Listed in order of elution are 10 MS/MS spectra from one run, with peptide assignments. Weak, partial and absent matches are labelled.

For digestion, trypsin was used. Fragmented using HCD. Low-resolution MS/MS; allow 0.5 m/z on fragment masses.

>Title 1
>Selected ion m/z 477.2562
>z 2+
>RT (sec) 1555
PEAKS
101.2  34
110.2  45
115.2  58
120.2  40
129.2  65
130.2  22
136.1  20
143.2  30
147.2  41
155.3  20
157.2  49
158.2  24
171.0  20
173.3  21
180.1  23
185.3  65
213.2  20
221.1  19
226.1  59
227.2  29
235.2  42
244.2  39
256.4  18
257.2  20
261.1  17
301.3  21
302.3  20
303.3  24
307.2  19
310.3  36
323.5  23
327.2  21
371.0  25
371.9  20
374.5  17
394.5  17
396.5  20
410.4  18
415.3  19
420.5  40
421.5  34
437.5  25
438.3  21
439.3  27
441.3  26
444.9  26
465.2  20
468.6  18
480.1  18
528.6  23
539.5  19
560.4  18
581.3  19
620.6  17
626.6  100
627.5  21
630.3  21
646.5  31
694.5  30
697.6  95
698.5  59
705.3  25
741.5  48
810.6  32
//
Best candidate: AALASTQYK via the M+1 peak
How sure: strong
Annotation: 115.2 -> a2 | 129.2 -> y1-H2O | 136.1 -> imm. Y | 143.2 -> b2 | 147.2 -> y1 | 256.4 -> b3 | 310.3 -> y2 | 539.5 -> y4 | 697.6 -> y6 | 810.6 -> y7

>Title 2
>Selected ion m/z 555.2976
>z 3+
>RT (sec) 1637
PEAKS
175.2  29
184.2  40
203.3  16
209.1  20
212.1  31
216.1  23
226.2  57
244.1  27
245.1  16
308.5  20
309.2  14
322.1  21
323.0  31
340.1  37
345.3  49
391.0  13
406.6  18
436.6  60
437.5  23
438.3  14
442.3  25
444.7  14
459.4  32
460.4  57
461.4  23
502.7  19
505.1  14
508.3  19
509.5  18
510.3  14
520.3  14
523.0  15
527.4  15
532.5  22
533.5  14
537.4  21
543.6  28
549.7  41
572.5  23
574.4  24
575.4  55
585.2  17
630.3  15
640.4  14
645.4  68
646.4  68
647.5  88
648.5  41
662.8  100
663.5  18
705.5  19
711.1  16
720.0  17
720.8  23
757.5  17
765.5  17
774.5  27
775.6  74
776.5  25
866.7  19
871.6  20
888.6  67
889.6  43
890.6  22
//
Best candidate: KPNPPIKNEADN[Deamidated]GLR
How sure: moderate
Other possibilities: KPNPPIKN[Deamidated]EADNGLR [very weak]
The peaks do not settle the modification site.
Annotation for the leading candidate: 175.2 -> y1 | 226.2 -> b2 | 345.3 -> y3 | 442.3 -> y4-H2O or y12+++ | 460.4 -> y4 | 461.4 -> y4 M+1 | 549.7 -> parent-H2O+++ | 575.4 -> y5 | 646.4 -> y6 | 647.5 -> b6 | 648.5 -> b6 M+1 | 662.8 -> y12++ | 720.0 -> y13++ | 775.6 -> b7 | 776.5 -> b7 M+1 | 871.6 -> b8-H2O

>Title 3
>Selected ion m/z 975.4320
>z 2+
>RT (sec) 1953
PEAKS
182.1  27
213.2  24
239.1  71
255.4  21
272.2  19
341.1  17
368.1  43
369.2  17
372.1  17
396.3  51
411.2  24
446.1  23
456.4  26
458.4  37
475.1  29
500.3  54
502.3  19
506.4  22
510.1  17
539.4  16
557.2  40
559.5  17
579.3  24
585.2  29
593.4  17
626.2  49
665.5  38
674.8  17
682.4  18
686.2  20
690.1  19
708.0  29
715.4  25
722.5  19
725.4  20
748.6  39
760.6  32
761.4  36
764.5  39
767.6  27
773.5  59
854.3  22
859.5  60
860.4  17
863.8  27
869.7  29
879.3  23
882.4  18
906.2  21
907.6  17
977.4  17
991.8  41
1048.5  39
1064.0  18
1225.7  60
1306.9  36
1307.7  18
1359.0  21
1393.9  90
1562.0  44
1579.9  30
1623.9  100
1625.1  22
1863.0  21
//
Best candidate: PTQETSEEGDSETSTVPR
How sure: very strong
Annotation: 255.4 -> y2-NH3 | 272.2 -> y2 | 456.4 -> b4 | 539.4 -> b5-H2O | 557.2 -> b5 | 559.5 -> y5 | 773.5 -> b7 | 991.8 -> y9 | 1048.5 -> y10 | 1306.9 -> y12 | 1307.7 -> y12 M+1 | 1393.9 -> y13 | 1579.9 -> b15 | 1623.9 -> y15

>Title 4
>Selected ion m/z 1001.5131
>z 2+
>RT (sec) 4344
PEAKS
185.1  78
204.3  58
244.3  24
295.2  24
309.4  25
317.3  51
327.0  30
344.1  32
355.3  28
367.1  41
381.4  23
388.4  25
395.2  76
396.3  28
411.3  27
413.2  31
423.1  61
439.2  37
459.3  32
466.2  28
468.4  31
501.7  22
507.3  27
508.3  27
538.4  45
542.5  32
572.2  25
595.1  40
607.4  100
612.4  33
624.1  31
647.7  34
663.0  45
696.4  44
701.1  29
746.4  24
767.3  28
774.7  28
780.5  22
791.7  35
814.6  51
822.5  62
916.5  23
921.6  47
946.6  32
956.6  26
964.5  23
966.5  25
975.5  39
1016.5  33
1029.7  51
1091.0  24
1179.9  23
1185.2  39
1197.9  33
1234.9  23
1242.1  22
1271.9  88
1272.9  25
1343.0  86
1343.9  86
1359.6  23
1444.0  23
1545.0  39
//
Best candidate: QETVTTAGNATNNAGLAAIGK
How sure: very strong
Annotation: 204.3 -> y2 | 317.3 -> y3 | 388.4 -> y4 | 459.3 -> y5 | 814.6 -> y9 | 822.5 -> y18++ | 956.6 -> b10-NH3 | 1029.7 -> y11 | 1271.9 -> y14 | 1272.9 -> y14 M+1 | 1343.0 -> y15 | 1343.9 -> y15 M+1 | 1444.0 -> y16 | 1545.0 -> y17

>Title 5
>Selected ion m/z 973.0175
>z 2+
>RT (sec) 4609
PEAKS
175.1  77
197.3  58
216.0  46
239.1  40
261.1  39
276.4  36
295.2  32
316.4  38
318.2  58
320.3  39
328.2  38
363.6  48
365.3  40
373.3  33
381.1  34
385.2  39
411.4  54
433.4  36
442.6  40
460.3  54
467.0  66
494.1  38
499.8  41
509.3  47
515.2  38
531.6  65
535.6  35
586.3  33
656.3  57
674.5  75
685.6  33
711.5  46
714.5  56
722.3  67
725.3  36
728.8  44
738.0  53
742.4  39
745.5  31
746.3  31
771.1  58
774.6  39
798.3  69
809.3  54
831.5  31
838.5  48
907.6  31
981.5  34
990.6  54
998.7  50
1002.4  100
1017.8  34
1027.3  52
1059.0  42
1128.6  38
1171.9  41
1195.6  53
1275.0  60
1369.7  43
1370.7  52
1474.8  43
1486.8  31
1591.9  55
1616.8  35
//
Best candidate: VPVGTYGVIEQGPVMVGNK via the M+1 peak
How sure: weak
Annotation: 197.3 -> b2 | 261.1 -> y2 | 318.2 -> y3 | 674.5 -> b7 | 1171.9 -> y11 | 1591.9 -> y15

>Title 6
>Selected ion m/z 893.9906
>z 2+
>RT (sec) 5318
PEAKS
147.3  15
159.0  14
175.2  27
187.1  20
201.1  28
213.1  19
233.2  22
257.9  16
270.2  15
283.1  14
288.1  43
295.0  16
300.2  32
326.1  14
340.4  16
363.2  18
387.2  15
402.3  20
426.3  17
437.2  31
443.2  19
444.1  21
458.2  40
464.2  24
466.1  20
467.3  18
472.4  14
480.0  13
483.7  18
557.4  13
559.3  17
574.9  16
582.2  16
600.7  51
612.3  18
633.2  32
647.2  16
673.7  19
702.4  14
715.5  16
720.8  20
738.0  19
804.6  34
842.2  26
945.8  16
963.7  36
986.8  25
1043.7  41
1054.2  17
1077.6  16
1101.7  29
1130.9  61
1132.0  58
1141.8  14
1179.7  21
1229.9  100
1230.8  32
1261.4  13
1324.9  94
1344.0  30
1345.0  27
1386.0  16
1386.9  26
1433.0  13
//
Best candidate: TGELGVVSGTGIDNVLVR via the M+1 peak
How sure: very strong
Annotation: 159.0 -> b2 | 175.2 -> y1 | 270.2 -> b3-H2O | 288.1 -> b3 | 387.2 -> y3 | 458.2 -> b5 | 557.4 -> b6 | 600.7 -> y5 | 715.5 -> y6 | 986.8 -> y9 | 1043.7 -> y10 | 1130.9 -> y11 | 1229.9 -> y12 | 1230.8 -> y12 M+1 | 1386.0 -> y14

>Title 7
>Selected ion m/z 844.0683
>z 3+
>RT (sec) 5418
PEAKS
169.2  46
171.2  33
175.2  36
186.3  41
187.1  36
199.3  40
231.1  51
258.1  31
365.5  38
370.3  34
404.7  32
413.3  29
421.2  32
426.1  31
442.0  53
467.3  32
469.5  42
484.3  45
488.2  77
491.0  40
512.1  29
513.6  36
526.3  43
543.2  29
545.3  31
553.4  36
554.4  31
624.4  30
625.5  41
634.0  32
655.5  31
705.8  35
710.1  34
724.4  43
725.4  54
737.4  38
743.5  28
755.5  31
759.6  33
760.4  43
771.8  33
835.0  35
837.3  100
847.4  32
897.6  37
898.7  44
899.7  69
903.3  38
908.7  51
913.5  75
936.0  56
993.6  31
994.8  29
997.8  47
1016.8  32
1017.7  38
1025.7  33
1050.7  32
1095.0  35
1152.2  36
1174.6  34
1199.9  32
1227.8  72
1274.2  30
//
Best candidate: SQEAIDHLVSQGVAADALTSDMDR via the M+1 peak
How sure: moderate
Annotation: 175.2 -> y1 | 421.2 -> y3 | 512.1 -> y9++ or b5-NH3 | 705.8 -> y20+++ | 724.4 -> y6 | 725.4 -> y14++ | 837.3 -> y7 | 908.7 -> y8 | 993.6 -> b9 | 997.8 -> b20++

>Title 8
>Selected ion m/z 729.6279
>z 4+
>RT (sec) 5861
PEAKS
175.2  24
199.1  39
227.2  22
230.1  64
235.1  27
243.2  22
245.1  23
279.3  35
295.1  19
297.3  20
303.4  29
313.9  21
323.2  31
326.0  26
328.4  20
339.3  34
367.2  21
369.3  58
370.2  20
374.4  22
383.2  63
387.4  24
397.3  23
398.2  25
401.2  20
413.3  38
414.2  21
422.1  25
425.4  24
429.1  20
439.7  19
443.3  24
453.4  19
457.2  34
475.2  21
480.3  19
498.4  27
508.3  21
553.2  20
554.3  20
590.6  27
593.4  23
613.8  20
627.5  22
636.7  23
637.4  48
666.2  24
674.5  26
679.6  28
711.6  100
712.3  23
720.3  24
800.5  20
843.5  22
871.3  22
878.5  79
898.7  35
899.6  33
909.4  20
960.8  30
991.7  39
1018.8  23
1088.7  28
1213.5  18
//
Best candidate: not identified

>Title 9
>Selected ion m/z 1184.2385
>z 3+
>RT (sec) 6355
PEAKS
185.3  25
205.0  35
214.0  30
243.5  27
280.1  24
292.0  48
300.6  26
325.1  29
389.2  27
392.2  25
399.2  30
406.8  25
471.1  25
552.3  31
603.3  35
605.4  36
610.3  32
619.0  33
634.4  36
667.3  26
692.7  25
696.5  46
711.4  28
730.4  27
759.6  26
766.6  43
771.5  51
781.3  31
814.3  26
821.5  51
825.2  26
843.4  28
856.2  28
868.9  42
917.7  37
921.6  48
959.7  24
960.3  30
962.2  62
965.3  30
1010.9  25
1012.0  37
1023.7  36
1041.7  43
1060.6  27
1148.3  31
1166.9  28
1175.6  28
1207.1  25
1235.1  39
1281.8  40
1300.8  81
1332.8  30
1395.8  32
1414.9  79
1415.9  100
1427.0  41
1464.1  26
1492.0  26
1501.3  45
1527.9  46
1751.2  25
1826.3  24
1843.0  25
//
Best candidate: GPQQPDPELNGVQNAYSNILNNYNNSGLTYVR via the M+1 peak
How sure: moderate
Annotation: 605.4 -> b6-H2O | 921.6 -> y16++ | 1012.0 -> b19++ | 1023.7 -> y9 | 1300.8 -> y11 | 1414.9 -> y12 | 1415.9 -> y25++ | 1527.9 -> y13

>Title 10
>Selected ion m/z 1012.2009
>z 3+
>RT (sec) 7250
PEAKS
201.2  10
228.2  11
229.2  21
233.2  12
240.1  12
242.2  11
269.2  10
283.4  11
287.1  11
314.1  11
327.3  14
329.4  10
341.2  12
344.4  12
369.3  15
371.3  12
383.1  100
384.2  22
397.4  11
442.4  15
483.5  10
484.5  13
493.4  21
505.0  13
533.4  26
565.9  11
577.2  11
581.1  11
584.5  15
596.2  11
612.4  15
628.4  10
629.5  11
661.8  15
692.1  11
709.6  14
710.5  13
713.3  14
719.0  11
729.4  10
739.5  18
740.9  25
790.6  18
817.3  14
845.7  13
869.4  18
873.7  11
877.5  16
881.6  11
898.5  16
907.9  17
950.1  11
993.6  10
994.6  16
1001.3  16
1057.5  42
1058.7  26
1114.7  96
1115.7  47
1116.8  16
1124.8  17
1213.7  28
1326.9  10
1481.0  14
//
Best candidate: IGSLLQQEAALQEVVQLVGPDALQDNER via the M+1 peak
How sure: very strong
Annotation: 371.3 -> b4 | 484.5 -> b5 | 533.4 -> y4 | 584.5 -> a6 | 612.4 -> b6 | 790.6 -> b15++ | 845.7 -> y7 or b16-H2O++ | 869.4 -> b8 | 993.6 -> b10-H2O | 994.6 -> b10-NH3 | 1057.5 -> y9 | 1058.7 -> y9 M+1 | 1114.7 -> y10 | 1115.7 -> y10 M+1 | 1124.8 -> b11 | 1213.7 -> y11 | 1326.9 -> y12 | 1481.0 -> b14